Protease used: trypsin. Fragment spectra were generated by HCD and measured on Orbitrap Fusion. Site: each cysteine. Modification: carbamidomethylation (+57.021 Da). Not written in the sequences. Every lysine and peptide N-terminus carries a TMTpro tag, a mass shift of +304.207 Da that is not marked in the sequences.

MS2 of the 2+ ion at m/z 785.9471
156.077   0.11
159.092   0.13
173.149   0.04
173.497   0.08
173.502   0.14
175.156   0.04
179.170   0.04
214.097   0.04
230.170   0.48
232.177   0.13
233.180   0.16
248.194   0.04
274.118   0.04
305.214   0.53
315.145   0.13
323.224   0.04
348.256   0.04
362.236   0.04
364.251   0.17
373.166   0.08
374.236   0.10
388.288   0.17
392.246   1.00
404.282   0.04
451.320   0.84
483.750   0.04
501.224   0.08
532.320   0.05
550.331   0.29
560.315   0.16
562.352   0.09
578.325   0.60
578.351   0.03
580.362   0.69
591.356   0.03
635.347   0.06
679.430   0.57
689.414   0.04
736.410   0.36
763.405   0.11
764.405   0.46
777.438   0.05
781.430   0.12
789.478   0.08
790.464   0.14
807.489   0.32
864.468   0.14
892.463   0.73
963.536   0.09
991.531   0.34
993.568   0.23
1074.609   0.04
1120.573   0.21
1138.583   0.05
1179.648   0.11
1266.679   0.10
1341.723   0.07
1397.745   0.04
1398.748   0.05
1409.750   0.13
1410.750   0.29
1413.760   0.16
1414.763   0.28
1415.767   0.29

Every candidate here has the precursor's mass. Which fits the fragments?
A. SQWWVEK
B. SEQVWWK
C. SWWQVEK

C - SWWQVEK. Counting the matched b and y ions gives 8 for A, 4 for B and 12 for C.

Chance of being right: 99%
Marked peaks: {"b1": 392.25, "y1": 451.32, "b4": 892.46, "y2": 580.36, "b2": 578.33, "y3": 679.43, "whole tag": 305.21, "b3": 764.41, "a3": 736.41, "b5": 991.53, "y4": 807.49, "a2": 550.33, "y5": 993.57, "b6": 1120.57, "a1": 364.25, "b2-H2O": 560.32, "a4": 864.47, "y4-NH3": 790.46, "int(WQ)": 315.15, "imm(W)": 159.09, "y6": 1179.65, "y2-H2O": 562.35, "a5": 963.54, "int(WW)": 373.17, "int(WWQ)": 501.22, "y4-H2O": 789.48, "precursor-NH3 2+": 777.44}